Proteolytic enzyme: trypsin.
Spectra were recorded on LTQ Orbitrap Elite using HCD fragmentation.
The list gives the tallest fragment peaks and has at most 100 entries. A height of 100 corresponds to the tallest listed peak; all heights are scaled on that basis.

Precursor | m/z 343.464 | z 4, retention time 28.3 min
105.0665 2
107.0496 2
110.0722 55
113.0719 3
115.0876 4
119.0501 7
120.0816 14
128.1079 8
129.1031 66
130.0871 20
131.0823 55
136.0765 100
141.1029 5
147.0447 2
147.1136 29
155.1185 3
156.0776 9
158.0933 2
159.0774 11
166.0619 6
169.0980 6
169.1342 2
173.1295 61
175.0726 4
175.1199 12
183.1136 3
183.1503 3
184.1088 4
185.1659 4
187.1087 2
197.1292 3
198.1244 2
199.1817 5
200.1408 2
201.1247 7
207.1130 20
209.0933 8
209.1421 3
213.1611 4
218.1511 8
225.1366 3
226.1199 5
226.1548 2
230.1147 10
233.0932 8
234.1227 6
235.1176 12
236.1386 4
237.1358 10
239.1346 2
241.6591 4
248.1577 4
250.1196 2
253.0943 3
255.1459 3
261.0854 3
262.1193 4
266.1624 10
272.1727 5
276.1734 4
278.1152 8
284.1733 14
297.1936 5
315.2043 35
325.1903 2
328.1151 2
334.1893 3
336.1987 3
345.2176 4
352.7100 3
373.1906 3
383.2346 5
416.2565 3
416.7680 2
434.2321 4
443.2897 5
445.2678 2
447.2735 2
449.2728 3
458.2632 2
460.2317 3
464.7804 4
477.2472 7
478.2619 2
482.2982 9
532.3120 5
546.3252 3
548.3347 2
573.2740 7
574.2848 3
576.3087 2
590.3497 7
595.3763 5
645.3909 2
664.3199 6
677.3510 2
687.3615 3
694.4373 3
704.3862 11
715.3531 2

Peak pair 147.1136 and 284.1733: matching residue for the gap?
It works out to 137.0597, which fits histidine (H) (residue mass 137.0589).

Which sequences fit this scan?
SINKPHVLVVHK
Confidence in the match: confident, 99%

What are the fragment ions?
| m/z | ion |
|---|---|
| 110.07 | immonium H |
| 129.10 | y1-H2O |
| 130.09 | y1-NH3 |
| 147.11 | y1 |
| 173.13 | a2 |
| 183.11 | b2-H2O |
| 201.12 | b2 |
| 241.66 | y4++ |
| 266.16 | y2-H2O |
| 284.17 | y2 |
| 334.19 | internal PHV |
| 445.27 | b8++ |
| 447.27 | internal PHVL |

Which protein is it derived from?
Isocitrate dehydrogenase [NAD] subunit 2, mitochondrial (IDH2, A0A1D8PGS5), residues 194 to 205.

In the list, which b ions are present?
b2 and b8.